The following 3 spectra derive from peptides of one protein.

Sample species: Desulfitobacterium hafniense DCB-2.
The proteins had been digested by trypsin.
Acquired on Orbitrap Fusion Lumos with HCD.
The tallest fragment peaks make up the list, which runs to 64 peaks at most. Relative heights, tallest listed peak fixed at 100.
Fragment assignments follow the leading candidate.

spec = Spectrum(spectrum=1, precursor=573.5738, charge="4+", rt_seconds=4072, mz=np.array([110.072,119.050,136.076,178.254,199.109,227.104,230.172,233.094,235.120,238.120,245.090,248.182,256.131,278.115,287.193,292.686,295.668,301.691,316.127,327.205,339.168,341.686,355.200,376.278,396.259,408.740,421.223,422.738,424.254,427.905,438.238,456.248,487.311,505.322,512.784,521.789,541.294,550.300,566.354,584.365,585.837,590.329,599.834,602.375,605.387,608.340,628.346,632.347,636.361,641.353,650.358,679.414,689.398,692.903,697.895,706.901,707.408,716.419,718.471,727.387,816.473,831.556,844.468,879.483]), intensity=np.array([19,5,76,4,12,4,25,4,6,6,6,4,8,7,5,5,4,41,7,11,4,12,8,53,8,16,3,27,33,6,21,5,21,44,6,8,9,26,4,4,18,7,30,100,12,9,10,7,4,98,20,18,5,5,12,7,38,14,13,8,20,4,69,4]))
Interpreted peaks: 602.375 -> y3 | 641.353 -> b11-18(2+) | 136.076 -> imm(Y) | 844.468 -> b6 | 376.278 -> y1 | 505.322 -> y2 | 301.691 -> y3(2+) | 707.408 -> b5 | 424.254 -> b2 | 599.834 -> b10(2+) | 422.738 -> b6(2+) | 550.300 -> b9(2+) | 230.172 -> tag ion | 487.311 -> y2-18 | 650.358 -> b11(2+) | 816.473 -> a6 | 110.072 -> imm(H) | 679.414 -> a5 | 716.419 -> y4 | 697.895 -> b12-18(2+) | 199.109 -> internal PT | 608.340 -> b4 | 541.294 -> b9-18(2+) | 256.131 -> internal PTG | 396.259 -> a2 | 521.789 -> b8(2+) | 355.200 -> internal PTGV | 706.901 -> b12(2+) | 278.115 -> internal YN | 590.329 -> b4-18 | 512.784 -> b8-18(2+) | 235.120 -> internal HP | 238.120 -> internal PTG-18 | 292.686 -> y3-18(2+) | 456.248 -> internal PTGVT | 287.193 -> b1 | 689.398 -> b5-18 | 584.365 -> y3-18 | 227.104 -> internal PE | 295.668 -> b4-18(2+) | 879.483 -> y5 | 421.223 -> internal HPSV
Shortlist:
1) [+229.1629]-GHPSVHPTGVTIYNPEK[+229.1629] (prob. 99%)

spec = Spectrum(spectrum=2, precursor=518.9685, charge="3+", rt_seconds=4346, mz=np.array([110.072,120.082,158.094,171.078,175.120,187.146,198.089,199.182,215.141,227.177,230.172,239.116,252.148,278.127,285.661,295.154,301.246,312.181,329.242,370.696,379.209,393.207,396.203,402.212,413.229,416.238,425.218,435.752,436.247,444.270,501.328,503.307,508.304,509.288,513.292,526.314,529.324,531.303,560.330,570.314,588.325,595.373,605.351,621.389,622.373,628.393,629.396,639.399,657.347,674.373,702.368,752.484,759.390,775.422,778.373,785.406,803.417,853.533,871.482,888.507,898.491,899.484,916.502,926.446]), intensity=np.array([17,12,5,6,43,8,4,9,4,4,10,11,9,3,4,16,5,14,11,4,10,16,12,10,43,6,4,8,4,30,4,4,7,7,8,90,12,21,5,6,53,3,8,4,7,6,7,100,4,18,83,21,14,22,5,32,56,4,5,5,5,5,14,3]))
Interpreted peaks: 639.399 -> y5 | 526.314 -> y4 | 702.368 -> b5 | 803.417 -> b6 | 588.325 -> b4 | 175.120 -> y1 | 413.229 -> y3 | 785.406 -> b6-18 | 444.270 -> b2 | 775.422 -> a6 | 752.484 -> y6 | 531.303 -> b3 | 674.373 -> a5 | 110.072 -> imm(H) | 295.154 -> y2-17 | 312.181 -> y2 | 916.502 -> b7 | 396.203 -> y3-17 | 329.242 -> b1 | 239.116 -> internal TH | 230.172 -> tag ion | 199.182 -> internal LI-28 | 513.292 -> prec-17(3+) | 187.146 -> internal TL-28 | 509.288 -> y4-17 | 622.373 -> y5-17 | 508.304 -> y4-18 | 570.314 -> b4-18 | 158.094 -> y1-17 | 301.246 -> a1 | 898.491 -> b7-18 | 560.330 -> a4 | 888.507 -> a7 | 899.484 -> b7-17 | 853.533 -> y7 | 227.177 -> internal LI | 621.389 -> y5-18 | 215.141 -> internal TL | 503.307 -> a3
Shortlist:
1) [+229.1629]-VDSGNTLILTHR (prob. 99%)

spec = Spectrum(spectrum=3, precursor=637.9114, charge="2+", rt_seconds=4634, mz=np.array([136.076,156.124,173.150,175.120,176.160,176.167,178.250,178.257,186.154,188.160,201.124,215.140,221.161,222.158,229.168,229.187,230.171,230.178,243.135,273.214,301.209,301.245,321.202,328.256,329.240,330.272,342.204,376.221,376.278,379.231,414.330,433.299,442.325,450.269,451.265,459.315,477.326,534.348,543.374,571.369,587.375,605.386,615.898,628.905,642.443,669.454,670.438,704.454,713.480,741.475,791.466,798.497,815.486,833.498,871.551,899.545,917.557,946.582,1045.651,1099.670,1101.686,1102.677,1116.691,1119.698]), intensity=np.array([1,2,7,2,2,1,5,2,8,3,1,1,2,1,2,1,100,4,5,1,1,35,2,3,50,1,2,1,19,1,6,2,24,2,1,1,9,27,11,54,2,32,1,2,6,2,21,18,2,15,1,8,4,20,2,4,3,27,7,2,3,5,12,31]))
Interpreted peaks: 230.171 -> tag ion | 571.369 -> b3 | 329.240 -> b1 | 301.245 -> a1 | 605.386 -> y4 | 534.348 -> y3 | 946.582 -> y7 | 442.325 -> b2 | 670.438 -> b4 | 833.498 -> y6 | 376.278 -> y1 | 704.454 -> y5 | 741.475 -> b5 | 543.374 -> a3 | 477.326 -> y2 | 798.497 -> b6 | 642.443 -> a4 | 414.330 -> a2 | 243.135 -> internal IE | 815.486 -> y6-18 | 899.545 -> b7 | 342.204 -> internal IEV | 871.551 -> a7 | 628.905 -> prec-18(2+) | 713.480 -> a5 | 587.375 -> y4-18 | 215.140 -> internal IE-28 | 459.315 -> y2-18
Shortlist:
1) [+229.1629]-VIEVAGTK[+229.1629] (prob. 99%)

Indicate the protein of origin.
Thioredoxin (Dhaf_0807, B8FWY4).

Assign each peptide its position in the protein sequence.
GHPSVHPTGVTIYNPEK (2-18), VDSGNTLILTHR (135-146), VIEVAGTK (452-459).

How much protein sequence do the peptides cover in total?
37 of 473 residues, which is 8%.